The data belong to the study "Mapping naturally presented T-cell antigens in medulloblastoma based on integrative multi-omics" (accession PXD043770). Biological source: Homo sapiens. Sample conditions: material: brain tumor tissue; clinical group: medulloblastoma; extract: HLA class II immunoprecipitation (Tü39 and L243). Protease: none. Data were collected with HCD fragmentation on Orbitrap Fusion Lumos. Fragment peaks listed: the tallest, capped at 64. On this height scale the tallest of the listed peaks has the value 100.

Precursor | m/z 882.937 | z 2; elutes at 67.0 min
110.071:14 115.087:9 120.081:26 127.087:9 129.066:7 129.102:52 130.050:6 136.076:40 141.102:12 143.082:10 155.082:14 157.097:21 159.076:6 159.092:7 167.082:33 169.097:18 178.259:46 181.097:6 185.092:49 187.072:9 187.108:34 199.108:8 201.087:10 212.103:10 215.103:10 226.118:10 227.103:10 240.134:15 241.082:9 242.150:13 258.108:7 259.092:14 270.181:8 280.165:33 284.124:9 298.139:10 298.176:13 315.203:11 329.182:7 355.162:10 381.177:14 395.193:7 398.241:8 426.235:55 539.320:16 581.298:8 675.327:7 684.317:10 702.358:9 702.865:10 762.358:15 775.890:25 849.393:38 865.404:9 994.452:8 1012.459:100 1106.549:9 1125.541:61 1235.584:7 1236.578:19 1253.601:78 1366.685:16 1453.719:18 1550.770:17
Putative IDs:
  DVPSIQIYSSRELEE: secure
Modified residues: none
Chemical formula: C76H121N19O29
Theoretical neutral mass: 1763.8578 Da
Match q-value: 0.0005
Observed mass: 1763.859 Da
Interpreted peaks: 675.327 [y(5)]; 762.358 [y(6) +S]; 849.393 [y(7) +S]; 1012.459 [y(8) +Y]; 1125.541 [y(9) +I]; 1253.601 [y(10) +Q]; 1366.685 [y(11) +I]; 1453.719 [y(12) +S]; 1550.770 [y(13) +P]; 775.890 [y(13)++]; 215.103 [b(2) +DV]; 130.050 [y(1)-H2O]; 259.092 [y(2)-H2O]; 994.452 [y(8)-H2O]; 1235.584 [y(10)-H2O]; 1236.578 [y(10)-NH3]; 381.177 [b(4)-H2O]; 187.108 [a(2)]; 157.097 [internal-PS-CO]; 167.082 [internal-PS-H2O]; 185.092 [internal-PS]; 242.150 [internal-IQ]; 280.165 [internal-PSI-H2O]; 298.176 [internal-PSI]; 329.182 [internal-SIQ]; 426.235 [internal-PSIQ]; 539.320 [internal-PSIQI]; 136.076 [immonium Y]